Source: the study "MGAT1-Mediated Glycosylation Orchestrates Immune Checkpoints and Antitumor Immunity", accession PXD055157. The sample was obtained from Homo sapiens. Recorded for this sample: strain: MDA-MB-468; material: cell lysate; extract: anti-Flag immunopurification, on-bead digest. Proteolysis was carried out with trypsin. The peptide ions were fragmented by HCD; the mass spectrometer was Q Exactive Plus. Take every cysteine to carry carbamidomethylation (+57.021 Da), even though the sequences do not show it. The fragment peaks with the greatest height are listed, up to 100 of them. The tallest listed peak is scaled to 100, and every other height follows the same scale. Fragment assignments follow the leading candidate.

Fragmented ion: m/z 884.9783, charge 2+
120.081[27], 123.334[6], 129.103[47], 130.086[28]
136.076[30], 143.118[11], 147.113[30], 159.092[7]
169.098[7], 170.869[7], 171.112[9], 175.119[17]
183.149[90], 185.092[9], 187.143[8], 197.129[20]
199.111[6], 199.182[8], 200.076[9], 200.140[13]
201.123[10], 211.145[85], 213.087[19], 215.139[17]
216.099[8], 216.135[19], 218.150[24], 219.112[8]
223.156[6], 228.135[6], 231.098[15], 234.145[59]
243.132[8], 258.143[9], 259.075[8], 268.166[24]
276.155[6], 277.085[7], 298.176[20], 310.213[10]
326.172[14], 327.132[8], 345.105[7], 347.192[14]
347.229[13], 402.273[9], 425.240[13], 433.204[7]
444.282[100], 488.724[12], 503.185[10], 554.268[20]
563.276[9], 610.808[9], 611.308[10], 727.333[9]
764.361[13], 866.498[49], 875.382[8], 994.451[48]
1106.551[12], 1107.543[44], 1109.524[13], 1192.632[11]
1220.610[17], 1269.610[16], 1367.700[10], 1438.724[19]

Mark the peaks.
147.113: y1 +K; 218.150: y2 +A; 402.273: y4 +AL; 764.361: b6; 433.204: b7++ +T; 994.451: b8 +E; 1107.543: b9 +L; 554.268: b9++; 1220.610: b10 +I; 610.808: b10++; 1367.700: b11 +F; 1438.724: b12 +A; 129.103: y1-H2O; 130.086: y1-NH3; 200.140: y2-H2O; 201.123: y2-NH3; 488.724: b8-H2O++; 120.081: imm. F; 136.076: imm. Y; 611.308: b10++ isotope

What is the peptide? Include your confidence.
* RESYVETELIFALAK (confident)

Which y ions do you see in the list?
y1, y2 and y4.

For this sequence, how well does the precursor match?
The m/z calculates to 884.9776, so the error is +0.8 ppm.

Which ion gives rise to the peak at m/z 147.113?
m/z 147.113 is identified as y1, representing the last residue (K), charge 1+.

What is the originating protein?
Clathrin heavy chain 1 (CLTC, Q00610), residues 1165 to 1179.